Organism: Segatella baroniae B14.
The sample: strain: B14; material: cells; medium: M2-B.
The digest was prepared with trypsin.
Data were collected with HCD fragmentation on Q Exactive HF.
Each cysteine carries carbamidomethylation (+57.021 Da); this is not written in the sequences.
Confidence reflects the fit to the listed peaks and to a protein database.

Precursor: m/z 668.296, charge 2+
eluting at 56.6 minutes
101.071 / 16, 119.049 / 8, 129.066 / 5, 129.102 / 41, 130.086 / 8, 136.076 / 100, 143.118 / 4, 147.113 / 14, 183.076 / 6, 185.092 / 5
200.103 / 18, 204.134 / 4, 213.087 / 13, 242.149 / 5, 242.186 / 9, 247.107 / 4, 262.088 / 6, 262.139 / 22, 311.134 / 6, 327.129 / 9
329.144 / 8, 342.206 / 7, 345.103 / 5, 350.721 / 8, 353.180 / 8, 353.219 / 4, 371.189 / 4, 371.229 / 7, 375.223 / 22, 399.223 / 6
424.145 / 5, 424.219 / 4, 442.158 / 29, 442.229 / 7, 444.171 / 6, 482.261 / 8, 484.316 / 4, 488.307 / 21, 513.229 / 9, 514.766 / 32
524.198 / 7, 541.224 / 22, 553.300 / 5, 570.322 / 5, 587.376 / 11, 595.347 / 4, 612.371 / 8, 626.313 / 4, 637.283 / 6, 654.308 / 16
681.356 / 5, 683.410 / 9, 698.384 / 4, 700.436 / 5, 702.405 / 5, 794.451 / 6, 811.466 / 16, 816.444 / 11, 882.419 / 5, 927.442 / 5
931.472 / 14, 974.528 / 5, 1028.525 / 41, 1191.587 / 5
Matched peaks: y1 +K = 147.113, y2 +G = 204.134, y6 = 654.308, y9 +SSV = 927.442, b2 +M[+15.9949]N = 262.088, y1-H2O = 129.102, y1-NH3 = 130.086, y6-NH3 = 637.283
Possible peptides:
1. M[+15.9949]NFSSVFTSDGK - probable, 90%
Modifications: oxidation on M1
Elemental formula: C57H86N14O21S
Backbone bonds with an ion: 5 of 11
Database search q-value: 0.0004
Source protein: Putative lipoprotein (PBR_1095, D8E006)
Organism: Segatella baroniae
Neutral mass: 1334.577 Da
Probable co-eluting peptide: LKELQAQYPDNDVILDK, charge 3, m/z 668.02; its peaks: b2 = 242.186, y2 = 262.139, b3 = 371.229, y3 = 375.223, b4 = 484.316, y4 = 488.307, y5 = 587.376, b5 = 612.371, b6 = 683.410, y6 = 702.405, b7 = 811.466, y7 = 816.444, y8 = 931.472, b8 = 974.528, y9 = 1028.525, y10 = 1191.587